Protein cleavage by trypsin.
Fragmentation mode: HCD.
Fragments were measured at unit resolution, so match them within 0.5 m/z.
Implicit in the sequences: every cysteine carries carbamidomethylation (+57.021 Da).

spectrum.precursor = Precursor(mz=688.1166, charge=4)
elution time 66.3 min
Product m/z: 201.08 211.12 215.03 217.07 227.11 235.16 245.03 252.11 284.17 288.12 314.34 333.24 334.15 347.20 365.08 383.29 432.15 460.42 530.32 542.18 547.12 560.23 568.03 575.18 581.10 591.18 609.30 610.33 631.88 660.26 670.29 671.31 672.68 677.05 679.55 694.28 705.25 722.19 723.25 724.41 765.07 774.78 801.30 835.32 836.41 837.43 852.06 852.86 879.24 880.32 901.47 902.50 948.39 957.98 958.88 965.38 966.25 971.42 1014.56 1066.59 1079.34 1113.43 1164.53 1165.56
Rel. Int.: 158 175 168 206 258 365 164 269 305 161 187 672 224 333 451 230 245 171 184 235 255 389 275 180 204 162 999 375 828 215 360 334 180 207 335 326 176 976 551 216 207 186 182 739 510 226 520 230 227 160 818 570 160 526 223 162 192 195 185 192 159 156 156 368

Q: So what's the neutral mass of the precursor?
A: M = (m/z − 1.00728) × 4 = 2748.437 Da.

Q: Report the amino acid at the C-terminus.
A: Lysine, i.e. K.

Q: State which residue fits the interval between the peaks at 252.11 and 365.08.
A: Subtraction gives 112.97, which matches the residue mass of leucine or isoleucine (L/I) (113.08).

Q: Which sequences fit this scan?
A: HNLPFLLLVDDEHKLAEAFDVWK
Match probability: 99%

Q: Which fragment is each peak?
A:
mz,ion
609.30,b5
722.19,b6
901.47,y15(2+)
835.32,b7
333.24,y2
723.25,b6 13C
957.98,y16(2+)
852.06,y14(2+)
365.08,b3
610.33,b5 13C
694.28,y5
252.11,b2
547.12,y4
432.15,y3
383.29,y6(2+)
1014.56,y17(2+)
672.68,y11(2+)
705.25,b6-NH3
591.18,b5-H2O
965.38,y8
948.39,b8 or y8-NH3

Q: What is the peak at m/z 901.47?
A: The ion observed at m/z 901.47 is y15(2+). It represents the last 15 residues (VDDEHKLAEAFDVWK), charge 2+.

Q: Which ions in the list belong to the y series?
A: y2, y3, y4, y5, y6, y8, y11, y14, y15, y16 and y17.

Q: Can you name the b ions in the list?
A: b2, b3, b5, b6 and b7.